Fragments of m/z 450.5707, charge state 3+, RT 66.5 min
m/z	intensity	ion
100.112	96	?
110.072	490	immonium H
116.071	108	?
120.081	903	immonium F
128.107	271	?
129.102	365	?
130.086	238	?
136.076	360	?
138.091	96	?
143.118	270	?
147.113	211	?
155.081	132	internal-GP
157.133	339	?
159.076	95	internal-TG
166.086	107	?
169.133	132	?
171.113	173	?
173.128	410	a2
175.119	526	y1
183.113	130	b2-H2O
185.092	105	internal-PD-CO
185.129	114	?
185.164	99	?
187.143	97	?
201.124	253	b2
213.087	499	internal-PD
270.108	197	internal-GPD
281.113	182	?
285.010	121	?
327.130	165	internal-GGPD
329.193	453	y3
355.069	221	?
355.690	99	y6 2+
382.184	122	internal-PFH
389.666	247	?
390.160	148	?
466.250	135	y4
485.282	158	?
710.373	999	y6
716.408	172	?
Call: VTGGPDIPFHPGR, 80% or none of these, 20%
Neutral mass: 1348.690 Da

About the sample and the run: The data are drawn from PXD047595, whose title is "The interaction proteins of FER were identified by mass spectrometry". The sample derives from Arabidopsis thaliana. The proteins were cleaved with trypsin. Spectra were acquired by HCD fragmentation; the instrument was Q Exactive Plus.